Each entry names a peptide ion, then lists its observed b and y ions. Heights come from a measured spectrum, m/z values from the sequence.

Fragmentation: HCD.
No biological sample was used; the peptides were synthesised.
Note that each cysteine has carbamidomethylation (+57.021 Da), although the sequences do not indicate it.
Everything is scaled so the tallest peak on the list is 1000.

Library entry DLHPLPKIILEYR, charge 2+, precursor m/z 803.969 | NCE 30
175.1190,43[y1] 338.1823,147[y2] 366.1772,625[b3] 463.2299,26[b4] 516.3160,84[y8²⁺] 576.3140,91[b5]
580.3090,15[y4] 621.3845,178[y10²⁺] 689.9139,197[y11²⁺] 693.3930,18[y5] 746.4559,50[y12²⁺] 806.4771,34[y6]
1031.6248,307[y8] 1144.7089,73[y9] 1241.7616,1000[y10] 1269.7566,34[b11]

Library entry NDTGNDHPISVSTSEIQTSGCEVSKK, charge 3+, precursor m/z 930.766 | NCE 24
147.1128,128[y1] 230.0771,173[b2] 362.2398,329[y3] 562.2742,217[y10²⁺] 617.2162,206[b6] 618.8163,338[y11²⁺]
683.3376,120[y12²⁺] 754.2751,424[b7] 777.8370,497[b15²⁺] 807.4029,462[y7] 820.8934,240[y15²⁺] 834.3790,289[b16²⁺]
894.4349,686[y8] 898.4083,268[b17²⁺] 913.9437,150[y17²⁺] 948.9321,204[b18²⁺] 964.4119,185[b9] 995.4826,1000[y9]
1019.0121,902[y19²⁺] 1051.4440,153[b10] 1087.5415,333[y20²⁺] 1123.5413,820[y10] 1150.5123,198[b11] 1215.0297,151[b23²⁺]
1230.5872,180[y23²⁺] 1236.6252,339[y11] 1281.1111,236[y24²⁺] 1452.6998,120[y13] 1554.6666,288[b15]

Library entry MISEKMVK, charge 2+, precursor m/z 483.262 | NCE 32
147.1128,209[y1] 245.1318,164[b2] 246.1812,56[y2] 332.1638,23[b3] 361.1993,85[y6²⁺] 377.2217,139[y3]
410.2088,4[b7²⁺] 417.7413,104[y7²⁺] 461.2065,11[b4] 505.3167,127[y4] 589.3014,58[b5] 634.3593,69[y5]
720.3419,42[b6] 721.3913,1000[y6] 819.4103,24[b7] 834.4753,218[y7]